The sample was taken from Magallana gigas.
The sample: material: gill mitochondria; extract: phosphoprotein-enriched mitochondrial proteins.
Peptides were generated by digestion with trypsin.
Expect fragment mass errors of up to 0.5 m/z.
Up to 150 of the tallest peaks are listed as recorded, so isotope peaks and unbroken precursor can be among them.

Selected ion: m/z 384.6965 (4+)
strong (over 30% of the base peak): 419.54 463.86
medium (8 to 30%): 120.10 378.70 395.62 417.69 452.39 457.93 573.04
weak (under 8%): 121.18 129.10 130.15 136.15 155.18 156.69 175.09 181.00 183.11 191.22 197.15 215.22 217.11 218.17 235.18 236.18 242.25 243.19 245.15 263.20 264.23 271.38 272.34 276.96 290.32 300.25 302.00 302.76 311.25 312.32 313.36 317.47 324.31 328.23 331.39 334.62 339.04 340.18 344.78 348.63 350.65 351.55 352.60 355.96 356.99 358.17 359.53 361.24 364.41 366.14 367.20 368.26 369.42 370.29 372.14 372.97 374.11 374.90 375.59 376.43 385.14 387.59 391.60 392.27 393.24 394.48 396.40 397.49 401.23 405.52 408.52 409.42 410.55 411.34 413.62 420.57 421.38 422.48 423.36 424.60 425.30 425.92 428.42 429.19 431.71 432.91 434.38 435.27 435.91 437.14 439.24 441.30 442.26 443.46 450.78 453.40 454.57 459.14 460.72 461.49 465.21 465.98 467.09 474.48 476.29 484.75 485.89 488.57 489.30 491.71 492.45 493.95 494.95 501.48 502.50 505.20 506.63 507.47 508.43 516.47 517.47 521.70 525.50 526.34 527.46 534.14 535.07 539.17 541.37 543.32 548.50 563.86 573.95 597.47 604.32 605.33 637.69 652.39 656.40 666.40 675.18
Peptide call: FDELKIWYEHR
P(correct): 99%
Chemical formula: C73H102N18O19; Calculated monoisotopic mass: 1534.7569 Da; Bonds covered: 9 of 10; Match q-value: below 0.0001; Stretches of unproven order: H10-R11
Fragment annotation:
463.86: y(10)+++
419.54: y(9)-H2O+++
452.39: y(6)++
395.62: y(5)++
573.04: y(8)++
457.93: b(7)-H2O++ or y(10)-H2O+++
120.10: immonium F
263.20: b(2)
516.47: y(7)++
312.32: y(2)
235.18: a(2)
441.30: y(3)
604.32: y(4)
245.15: b(2)-H2O
392.27: b(3)
605.33: y(4) isotope
442.26: y(3) isotope